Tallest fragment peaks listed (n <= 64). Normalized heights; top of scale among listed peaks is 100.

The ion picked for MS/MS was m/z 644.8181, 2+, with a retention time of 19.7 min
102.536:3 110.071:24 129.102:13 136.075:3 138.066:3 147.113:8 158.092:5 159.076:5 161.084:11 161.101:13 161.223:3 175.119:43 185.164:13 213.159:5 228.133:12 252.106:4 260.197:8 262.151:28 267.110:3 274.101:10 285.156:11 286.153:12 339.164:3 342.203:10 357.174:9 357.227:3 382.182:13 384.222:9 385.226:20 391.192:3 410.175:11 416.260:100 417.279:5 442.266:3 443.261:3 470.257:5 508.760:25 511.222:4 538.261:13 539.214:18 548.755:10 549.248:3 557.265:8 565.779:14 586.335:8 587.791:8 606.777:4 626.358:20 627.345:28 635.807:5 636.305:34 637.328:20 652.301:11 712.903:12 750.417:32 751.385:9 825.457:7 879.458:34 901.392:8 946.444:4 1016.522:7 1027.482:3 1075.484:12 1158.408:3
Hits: {"SANHEIVFESR": 0.99}
Modifications: none
Elemental formula: C55H85N17O19
Calculated mass: 1287.6208 Da
Intensity explained: 52%
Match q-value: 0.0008
Precursor neutral mass: 1287.622 Da
What each peak is:
110.071  imm(H)
158.092  y1-NH3
159.076  b2
175.119  y1
185.164  internal-IV-CO
213.159  internal-IV
252.106  internal-NH
262.151  y2
267.110  internal-HE
342.203  internal-EIV
382.182  a4
391.192  y3
410.175  b4
508.760  y8²⁺
511.222  a5
538.261  y4
539.214  b5
548.755  b10-H2O²⁺
549.248  b10-NH3²⁺
557.265  y9-NH3²⁺
565.779  y9²⁺
635.807  p-H2O²⁺
636.305  p-NH3²⁺
637.328  y5
652.301  b6
750.417  y6
751.385  b7
879.458  y7
1016.522  y8
1027.482  b9

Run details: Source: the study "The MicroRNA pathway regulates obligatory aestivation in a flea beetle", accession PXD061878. The biological material was derived from Psylliodes chrysocephalus. Sample conditions: material: whole body, adult females (pool of 4). Peptides were produced with trypsin as the protease. These are HCD spectra acquired on Q Exactive.